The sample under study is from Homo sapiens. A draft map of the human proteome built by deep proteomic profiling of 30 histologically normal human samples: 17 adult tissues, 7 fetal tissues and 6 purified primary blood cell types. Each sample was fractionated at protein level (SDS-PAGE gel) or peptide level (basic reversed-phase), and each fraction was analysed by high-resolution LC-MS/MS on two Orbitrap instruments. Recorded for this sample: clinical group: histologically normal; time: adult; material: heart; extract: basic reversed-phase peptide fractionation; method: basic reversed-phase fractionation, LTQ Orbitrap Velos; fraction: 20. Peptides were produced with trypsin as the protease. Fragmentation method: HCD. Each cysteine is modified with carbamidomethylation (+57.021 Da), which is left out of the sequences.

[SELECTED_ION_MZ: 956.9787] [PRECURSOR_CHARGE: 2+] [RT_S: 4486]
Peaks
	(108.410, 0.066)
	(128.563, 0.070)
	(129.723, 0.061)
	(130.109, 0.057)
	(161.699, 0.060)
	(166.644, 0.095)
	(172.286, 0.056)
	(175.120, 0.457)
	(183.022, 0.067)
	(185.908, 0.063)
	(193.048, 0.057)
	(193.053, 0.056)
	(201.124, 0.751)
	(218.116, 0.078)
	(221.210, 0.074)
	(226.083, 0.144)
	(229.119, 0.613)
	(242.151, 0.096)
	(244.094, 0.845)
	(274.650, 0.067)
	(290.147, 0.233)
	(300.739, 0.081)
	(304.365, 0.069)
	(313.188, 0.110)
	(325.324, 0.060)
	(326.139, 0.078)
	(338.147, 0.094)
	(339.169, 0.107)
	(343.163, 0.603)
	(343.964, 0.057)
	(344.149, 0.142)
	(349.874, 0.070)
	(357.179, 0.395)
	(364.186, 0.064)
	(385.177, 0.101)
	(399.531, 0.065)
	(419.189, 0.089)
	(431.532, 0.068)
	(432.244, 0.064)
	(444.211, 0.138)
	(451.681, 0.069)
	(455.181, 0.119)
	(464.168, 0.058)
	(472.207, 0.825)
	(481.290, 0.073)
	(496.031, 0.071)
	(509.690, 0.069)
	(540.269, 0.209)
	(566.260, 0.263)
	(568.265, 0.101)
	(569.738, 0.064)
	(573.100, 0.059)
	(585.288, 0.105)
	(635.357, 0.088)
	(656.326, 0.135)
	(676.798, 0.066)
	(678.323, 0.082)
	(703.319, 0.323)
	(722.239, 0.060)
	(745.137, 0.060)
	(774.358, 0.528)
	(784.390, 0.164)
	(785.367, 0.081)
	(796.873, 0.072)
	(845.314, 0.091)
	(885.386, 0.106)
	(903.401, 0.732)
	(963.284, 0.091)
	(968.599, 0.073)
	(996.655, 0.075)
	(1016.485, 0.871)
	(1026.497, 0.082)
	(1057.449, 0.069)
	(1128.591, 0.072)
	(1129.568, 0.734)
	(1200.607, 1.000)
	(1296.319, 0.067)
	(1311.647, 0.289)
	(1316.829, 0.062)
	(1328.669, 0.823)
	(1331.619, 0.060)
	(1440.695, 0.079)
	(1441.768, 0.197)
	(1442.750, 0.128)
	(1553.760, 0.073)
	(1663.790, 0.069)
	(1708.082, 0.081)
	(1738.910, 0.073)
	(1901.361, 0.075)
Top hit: DLNELQALIEAHFEN[+0.9840]R
Conf.: confident, 99%
Elemental formula: C83H129N23O29
Intensity explained: 73%
Bond coverage: 14 of 15
Protein's organism: Homo sapiens
Identified fragments:
- 175.120: y1
- 201.124: a2
- 226.083: int(NE-H2O)
- 229.119: b2
- 242.151: int(LQ)
- 244.094: int(NE)
- 290.147: y2
- 313.188: int(LQA)
- 326.139: b3-NH3
- 338.147: int(EAH)
- 339.169: int(LNE-H2O)
- 343.163: b3
- 357.179: int(LNE)
- 419.189: y3
- 444.211: a4
- 455.181: b4-NH3
- 472.207: b4
- 566.260: y4
- 568.265: b5-NH3
- 585.288: b5
- 656.326: y11-NH3^2+
- 703.319: y5
- 774.358: y6
- 784.390: b7
- 885.386: y7-H2O
- 903.401: y7
- 1016.485: y8
- 1129.568: y9
- 1200.607: y10
- 1311.647: y11-NH3
- 1328.669: y11
- 1553.760: y13-NH3